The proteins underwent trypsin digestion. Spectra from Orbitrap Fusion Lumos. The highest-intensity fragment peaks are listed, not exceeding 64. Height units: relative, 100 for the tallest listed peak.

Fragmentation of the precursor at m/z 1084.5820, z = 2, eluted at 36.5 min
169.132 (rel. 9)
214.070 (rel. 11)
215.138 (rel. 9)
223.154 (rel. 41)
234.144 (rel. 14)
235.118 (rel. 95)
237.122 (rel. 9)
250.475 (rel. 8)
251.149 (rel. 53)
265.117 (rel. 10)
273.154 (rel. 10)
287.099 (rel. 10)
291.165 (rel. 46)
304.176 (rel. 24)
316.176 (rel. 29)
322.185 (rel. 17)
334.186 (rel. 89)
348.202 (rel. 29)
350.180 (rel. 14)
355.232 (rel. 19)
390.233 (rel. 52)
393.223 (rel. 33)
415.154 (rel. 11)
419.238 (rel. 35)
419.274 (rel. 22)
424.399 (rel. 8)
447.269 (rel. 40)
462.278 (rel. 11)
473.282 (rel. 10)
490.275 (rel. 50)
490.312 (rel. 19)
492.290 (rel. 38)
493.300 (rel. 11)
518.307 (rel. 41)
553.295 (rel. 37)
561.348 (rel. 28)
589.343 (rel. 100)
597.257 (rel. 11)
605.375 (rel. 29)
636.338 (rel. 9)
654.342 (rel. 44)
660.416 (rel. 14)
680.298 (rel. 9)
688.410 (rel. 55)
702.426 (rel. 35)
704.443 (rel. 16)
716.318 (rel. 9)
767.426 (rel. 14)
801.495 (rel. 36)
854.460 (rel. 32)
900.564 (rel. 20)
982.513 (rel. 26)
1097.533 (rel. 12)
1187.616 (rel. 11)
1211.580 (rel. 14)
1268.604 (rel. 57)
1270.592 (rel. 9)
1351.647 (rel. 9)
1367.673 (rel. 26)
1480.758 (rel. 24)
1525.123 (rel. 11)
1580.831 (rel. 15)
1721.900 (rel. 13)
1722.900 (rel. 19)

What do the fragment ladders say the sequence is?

For the precursor at m/z 1084.5820 in charge state 2+, the neutral mass is 2167.149 Da.

y ladder as read from the C-terminus, with water plus a proton (19.018) as the base:
y2 234.144: +215.126 = a mass that would fit K + S
y3 291.165: +57.021 = G
y4 390.233: +99.068 = V
y5 553.295: +163.062 = Y
y6 654.342: +101.047 = T
y7 767.426: +113.084 = L/I
y8 854.460: +87.034 = S
y? 982.513: +128.053 = a mass that would fit Q, or A + G
y? 1097.533: +115.020 = tentatively D
y? 1211.580: +114.047 = N
y? 1268.604: +57.024 = G
y? 1367.673: +99.069 = V
y? 1480.758: +113.085 = L/I
y? 1721.900: +241.142 = a mass that would fit L/I + Q
Last y -> MH+ (whole peptide): 446.26 = an unassigned stretch

b ions, from the N-terminus, starting at a proton (1.007):
b? 334.186: +333.179 = an unassigned stretch
b? 447.269: +113.083 = L/I
b? 518.307: +71.038 = A
b? 589.343: +71.036 = A
b? 688.410: +99.067 = V
b? 801.495: +113.085 = L/I
b? 900.564: +99.069 = V

Combined: [gap 333.179]LAAVLVGN[gap 115.020][gap 128.053]SLTYVG[gap 215.126]. These steps give only the mass of each gap. L is written for L/I.

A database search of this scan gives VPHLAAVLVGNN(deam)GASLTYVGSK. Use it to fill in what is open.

- VPH: calculated 333.180, observed 333.179
- N(deam): calculated 115.027, observed 115.020
- GA: calculated 128.059, observed 128.053
- SK: calculated 215.127, observed 215.126
The whole peptide comes to 2167.164 Da, against 2167.149 measured.

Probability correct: 95%
Peak assignments: y2 = 234.144, y3 = 291.165, y4 = 390.233, y5 = 553.295, y6 = 654.342, y7 = 767.426, y8 = 854.460, y10 = 982.513, y11 = 1097.533, y12 = 1211.580, y13 = 1268.604, y14 = 1367.673, y15 = 1480.758, y18 = 1721.900, b3 = 334.186, b4 = 447.269, b5 = 518.307, b6 = 589.343, b7 = 688.410, b8 = 801.495, b9 = 900.564, y3-H2O = 273.154, y6-H2O = 636.338, b3-H2O = 316.176, a2 = 169.132, a4 = 419.274, a5 = 490.312, a6 = 561.348, a7 = 660.416, int LT = 215.138, int HL-CO = 223.154, int PH = 235.118, int TY-CO = 237.122, int HL = 251.149, int TY = 265.117, int GNN(deam) = 287.099, int HLA = 322.185, int PHL = 348.202, int LAAV = 355.232, int HLAA = 393.223, int PHLA = 419.238, int PHLAA = 490.275, y18 iso1 = 1722.900